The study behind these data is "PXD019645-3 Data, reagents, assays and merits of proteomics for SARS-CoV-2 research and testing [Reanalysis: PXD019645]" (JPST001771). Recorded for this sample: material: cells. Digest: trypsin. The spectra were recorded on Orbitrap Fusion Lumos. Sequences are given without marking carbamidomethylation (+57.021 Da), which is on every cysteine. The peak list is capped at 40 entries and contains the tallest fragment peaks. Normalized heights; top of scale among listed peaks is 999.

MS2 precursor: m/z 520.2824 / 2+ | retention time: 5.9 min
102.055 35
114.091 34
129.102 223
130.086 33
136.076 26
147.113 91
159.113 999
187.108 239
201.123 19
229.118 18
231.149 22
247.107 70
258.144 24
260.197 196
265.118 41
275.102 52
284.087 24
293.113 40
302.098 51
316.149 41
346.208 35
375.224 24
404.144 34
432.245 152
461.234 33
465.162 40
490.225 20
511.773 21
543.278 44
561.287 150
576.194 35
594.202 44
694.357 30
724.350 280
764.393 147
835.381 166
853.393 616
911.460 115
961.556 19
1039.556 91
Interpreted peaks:
m/z 129.10: y_1-H2O
m/z 764.39: y_7
m/z 911.46: y_8
m/z 1039.56: prec
m/z 147.11: y_1
m/z 543.28: y_5-NH3
m/z 346.21: y_3
m/z 461.23: y_4
m/z 130.09: y_1-NH3
m/z 694.36: b_6
m/z 258.14: y_2-NH3
m/z 511.77: prec-NH3++
Best hit: KFGFVDAQK (0.90)
Monoisotopic mass: 1038.5498 Da; Error: +0.4 ppm; Backbone bonds with an ion: 5 of 8; Measured neutral mass: 1038.550 Da